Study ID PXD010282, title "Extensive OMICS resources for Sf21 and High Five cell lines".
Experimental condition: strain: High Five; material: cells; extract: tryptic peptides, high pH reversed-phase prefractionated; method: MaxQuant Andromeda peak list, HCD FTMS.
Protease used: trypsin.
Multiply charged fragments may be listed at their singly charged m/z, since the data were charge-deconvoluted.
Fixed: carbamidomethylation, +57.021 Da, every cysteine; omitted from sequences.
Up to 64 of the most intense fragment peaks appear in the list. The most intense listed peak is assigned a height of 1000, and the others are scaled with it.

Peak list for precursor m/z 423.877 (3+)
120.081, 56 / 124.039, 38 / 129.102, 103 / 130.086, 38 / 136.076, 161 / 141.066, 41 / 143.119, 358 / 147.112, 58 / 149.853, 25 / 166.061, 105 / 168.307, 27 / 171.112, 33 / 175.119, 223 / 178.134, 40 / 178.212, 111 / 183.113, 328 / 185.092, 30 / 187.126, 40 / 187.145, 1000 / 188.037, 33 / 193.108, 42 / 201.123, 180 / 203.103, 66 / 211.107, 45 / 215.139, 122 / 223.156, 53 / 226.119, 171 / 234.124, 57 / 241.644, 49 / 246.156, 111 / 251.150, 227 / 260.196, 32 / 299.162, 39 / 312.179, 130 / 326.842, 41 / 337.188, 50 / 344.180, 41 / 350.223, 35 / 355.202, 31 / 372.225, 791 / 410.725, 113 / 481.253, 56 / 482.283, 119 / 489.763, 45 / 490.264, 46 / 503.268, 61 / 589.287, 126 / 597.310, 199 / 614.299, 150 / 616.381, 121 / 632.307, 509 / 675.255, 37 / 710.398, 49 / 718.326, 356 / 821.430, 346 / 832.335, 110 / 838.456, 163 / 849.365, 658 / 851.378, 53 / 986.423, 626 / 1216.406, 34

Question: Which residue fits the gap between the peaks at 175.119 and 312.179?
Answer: With a residue mass of 137.059, histidine (H) matches the gap of 137.060.

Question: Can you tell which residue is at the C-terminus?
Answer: Residue: arginine (R).

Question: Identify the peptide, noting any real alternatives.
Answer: AVLHMENYHR 99%

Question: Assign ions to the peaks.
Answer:
m/z 136.076: imm. Y
m/z 143.119: a2
m/z 171.112: b2
m/z 175.119: y1
m/z 312.179: y2
m/z 589.287: y4
m/z 718.326: y5
m/z 832.335: y6-NH3
m/z 849.365: y6
m/z 986.423: y7

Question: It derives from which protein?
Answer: Exocyst complex component 1 (LOC113505914, A0A7E5WUR5, Trichoplusia ni), residues 517 to 526.

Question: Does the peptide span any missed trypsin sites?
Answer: Zero.

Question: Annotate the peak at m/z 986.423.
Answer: That's y7 at m/z 986.423, in other words the last 7 residues (HMENYHR), charge 1+.

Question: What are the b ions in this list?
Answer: b2.